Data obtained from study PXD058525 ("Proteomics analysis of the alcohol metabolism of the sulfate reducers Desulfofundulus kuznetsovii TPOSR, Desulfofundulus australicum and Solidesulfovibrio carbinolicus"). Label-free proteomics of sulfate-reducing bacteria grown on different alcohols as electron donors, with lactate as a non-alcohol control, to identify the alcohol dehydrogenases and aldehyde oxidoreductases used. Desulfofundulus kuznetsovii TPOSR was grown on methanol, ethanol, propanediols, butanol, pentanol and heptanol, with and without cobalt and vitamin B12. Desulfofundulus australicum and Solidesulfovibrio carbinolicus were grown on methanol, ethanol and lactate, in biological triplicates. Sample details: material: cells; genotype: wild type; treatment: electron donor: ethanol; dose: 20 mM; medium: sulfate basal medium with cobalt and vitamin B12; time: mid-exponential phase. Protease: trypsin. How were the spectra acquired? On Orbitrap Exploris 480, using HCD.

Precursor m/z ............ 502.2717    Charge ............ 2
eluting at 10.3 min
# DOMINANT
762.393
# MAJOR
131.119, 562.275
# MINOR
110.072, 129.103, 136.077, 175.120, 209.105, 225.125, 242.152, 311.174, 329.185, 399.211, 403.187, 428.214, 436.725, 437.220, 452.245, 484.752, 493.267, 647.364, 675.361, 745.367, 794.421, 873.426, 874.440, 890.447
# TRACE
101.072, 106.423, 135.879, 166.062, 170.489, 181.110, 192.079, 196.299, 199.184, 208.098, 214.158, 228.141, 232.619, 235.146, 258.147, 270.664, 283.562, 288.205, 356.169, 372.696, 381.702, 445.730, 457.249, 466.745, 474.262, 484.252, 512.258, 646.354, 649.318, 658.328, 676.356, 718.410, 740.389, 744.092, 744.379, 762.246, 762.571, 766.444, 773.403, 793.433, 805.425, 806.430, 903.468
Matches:
* LQSLYSHR (prob. 0.99)
Mods: none
Monoisotopic mass: 1002.5247 Da
Mass error: +4.1 ppm
Share of listed intensity explained: 58%
Protein match: Cyclic nucleotide-binding protein (C3Y92_13205, A0A4P6HLU7)
Residues: 297-304
Residues whose order the peaks leave open: S6-H7
Annotation:
175.120,y(1)+
399.211,y(3)+
562.275,y(4)+
675.361,y(5)+
762.393,y(6)+
381.702,y(6)++
890.447,y(7)+
445.730,y(7)++
242.152,b(2)+
329.185,b(3)+
658.328,y(5)-NH3+
744.379,y(6)-H2O+
745.367,y(6)-NH3+
372.696,y(6)-H2O++
873.426,y(7)-NH3+
436.725,y(7)-H2O++
437.220,y(7)-NH3++
225.125,b(2)-NH3+
311.174,b(3)-H2O+
214.158,a(2)+
493.267,precursor-H2O++
101.072,immonium Q
110.072,immonium H
136.077,immonium Y